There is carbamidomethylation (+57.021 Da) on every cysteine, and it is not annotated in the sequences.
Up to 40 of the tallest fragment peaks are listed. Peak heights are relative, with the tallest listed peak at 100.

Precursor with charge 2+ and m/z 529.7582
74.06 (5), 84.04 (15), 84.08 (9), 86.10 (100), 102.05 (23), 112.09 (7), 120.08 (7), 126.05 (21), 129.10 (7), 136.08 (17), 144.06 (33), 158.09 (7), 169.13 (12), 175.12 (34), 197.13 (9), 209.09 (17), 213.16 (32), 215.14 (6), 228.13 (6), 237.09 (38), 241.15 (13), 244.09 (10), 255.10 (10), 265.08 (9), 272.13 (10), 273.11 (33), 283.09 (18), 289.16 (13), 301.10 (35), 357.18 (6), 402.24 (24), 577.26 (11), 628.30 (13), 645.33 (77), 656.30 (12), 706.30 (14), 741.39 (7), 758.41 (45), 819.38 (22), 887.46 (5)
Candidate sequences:
* [+42.0106]-EEINELNR (confidence 0.85)
Molecular formula: C43H71N13O18
Assigned peaks: {"Imm-E-H2O": 84.04, "Imm-L/I": 86.10, "Imm-E": 102.05, "Imm-R-NH3": 112.09, "a1": 144.06, "y1-NH3": 158.09, "y1": 175.12, "internal-IN": 228.13, "internal-NE": 244.09, "y2-NH3": 272.13, "a2": 273.11, "b2-H2O": 283.09, "y2": 289.16, "b2": 301.10, "internal-EIN": 357.18, "y3": 402.24, "y5-NH3": 628.30, "y5": 645.33, "y6-NH3": 741.39, "y6": 758.41, "y7": 887.46}

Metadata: The analysed material came from Mus musculus. The sample: genotype: wild type; treatment: anti-MCCA antibody pull-down. The protease here was trypsin. Instrument = Q Exactive; fragmentation = HCD.